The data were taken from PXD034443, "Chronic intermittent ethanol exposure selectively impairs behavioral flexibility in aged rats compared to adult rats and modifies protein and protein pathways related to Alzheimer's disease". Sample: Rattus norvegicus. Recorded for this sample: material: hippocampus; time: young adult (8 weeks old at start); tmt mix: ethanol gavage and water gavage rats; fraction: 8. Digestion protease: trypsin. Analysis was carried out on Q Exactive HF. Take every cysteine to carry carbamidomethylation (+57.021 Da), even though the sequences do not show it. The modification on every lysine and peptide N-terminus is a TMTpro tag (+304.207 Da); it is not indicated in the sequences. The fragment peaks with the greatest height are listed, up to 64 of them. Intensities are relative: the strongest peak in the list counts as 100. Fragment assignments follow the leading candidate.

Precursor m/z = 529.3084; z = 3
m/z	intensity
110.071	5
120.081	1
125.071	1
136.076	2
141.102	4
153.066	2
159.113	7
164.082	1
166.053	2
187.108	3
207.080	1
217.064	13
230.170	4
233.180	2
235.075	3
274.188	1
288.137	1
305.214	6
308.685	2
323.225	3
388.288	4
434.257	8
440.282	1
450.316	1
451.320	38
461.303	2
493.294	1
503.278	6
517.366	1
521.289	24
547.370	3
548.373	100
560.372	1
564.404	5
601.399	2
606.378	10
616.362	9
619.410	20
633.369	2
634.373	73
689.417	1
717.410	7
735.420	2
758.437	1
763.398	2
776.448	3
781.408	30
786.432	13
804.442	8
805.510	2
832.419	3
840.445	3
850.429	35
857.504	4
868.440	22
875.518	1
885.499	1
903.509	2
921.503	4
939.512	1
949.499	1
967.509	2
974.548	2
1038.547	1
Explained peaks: y1 451.320; y2 548.373; y3 619.410; y5 805.510; b1 434.257; b2 521.289; b3 634.373; b4 781.408; b5 868.440; b6 967.509; b7 1038.547; y3-H2O 601.399; b2-H2O 503.278; b3-H2O 616.362; b4-CH4SO 717.410; b4-H2O 763.398; b5-CH4SO 804.442; b5-H2O 850.429; b6-CH4SO 903.509; b6-H2O 949.499; b7-CH4SO 974.548; a2 493.294; a3 606.378; a5 840.445; a6 939.512; internal SV-CO 159.113; internal SV 187.108; internal M[Oxidation]S-CO 207.080; internal M[Oxidation]S-H2O 217.064; internal M[Oxidation]S 235.075; intact tag 305.214
Proposed sequence: ESLM[Oxidation]SVAPK
Est. probability: 99%
Not ruled out: none in contention
PTMs: oxidation on M4; Monoisotopic mass: 1584.9042 Da; Bonds covered: 8 of 8; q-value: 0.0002; Observed mass: 1584.903 Da